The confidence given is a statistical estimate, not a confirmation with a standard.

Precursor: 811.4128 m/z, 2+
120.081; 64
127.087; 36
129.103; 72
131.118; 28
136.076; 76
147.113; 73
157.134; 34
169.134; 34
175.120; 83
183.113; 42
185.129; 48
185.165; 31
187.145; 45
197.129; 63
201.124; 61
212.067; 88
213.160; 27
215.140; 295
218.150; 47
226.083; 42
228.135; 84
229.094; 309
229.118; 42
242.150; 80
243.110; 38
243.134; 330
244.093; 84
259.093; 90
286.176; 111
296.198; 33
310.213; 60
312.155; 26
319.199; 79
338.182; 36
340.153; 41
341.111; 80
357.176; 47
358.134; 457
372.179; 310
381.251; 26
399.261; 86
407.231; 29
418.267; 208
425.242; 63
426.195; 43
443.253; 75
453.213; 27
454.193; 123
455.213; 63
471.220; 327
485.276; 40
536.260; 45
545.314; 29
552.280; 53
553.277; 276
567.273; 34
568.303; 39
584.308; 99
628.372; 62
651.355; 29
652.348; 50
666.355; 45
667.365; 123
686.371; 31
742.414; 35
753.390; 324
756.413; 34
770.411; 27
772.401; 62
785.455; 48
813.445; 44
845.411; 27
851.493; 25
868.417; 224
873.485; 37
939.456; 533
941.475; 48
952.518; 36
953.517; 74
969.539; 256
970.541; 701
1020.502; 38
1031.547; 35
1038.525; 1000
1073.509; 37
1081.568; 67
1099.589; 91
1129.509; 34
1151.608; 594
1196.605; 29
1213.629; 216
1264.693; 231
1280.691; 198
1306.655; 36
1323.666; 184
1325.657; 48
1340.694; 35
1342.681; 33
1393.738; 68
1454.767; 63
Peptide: NNELIVADSLSQYR
Reliability: almost certain
PTMs: none
Precursor mass error: +0.2 ppm
Protein match: Glycosyltransferase (HWQ14_12990, A0A7H8UGD7)
Location: 335-348
Organism: Enterobacter cloacae
Neutral mass: 1620.811 Da
Ion assignments: 1038.525 -> y9 | 1151.608 -> y10 | 939.456 -> y8 | 358.134 -> b3 | 243.134 -> int EL | 471.220 -> b4 | 753.390 -> y6 | 229.094 -> b2 | 215.140 -> int EL-CO | 553.277 -> y4 | 1264.693 -> y11 | 868.417 -> y7 | 454.193 -> b4-NH3 | 584.308 -> b5 | 212.067 -> b2-NH3 | 244.093 -> int NE | 175.120 -> y1 | 341.111 -> b3-NH3 | 136.076 -> immonium Y | 1393.738 -> y12 | 201.124 -> int SL | 357.176 -> int NEL | 666.355 -> y5 | 426.195 -> y7-NH3^2+ | 183.113 -> int SL-H2O | 226.083 -> int NE-H2O | 338.182 -> y2 | 567.273 -> b5-NH3 | 185.165 -> int IV-CO | 213.160 -> int IV | 453.213 -> b4-H2O

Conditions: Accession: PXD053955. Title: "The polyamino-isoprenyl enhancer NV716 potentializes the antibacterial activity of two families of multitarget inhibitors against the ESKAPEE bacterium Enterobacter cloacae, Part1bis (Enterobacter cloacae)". Source organism: Enterobacter cloacae. Experimental condition: strain: ATCC 23355; material: cell lysate; extract: streptavidin enrichment of click-labelled proteins. Proteins were cut into peptides with trypsin. The data come from Q Exactive Plus. Where isotope peaks gave a fragment's charge, it was converted to its singly charged m/z.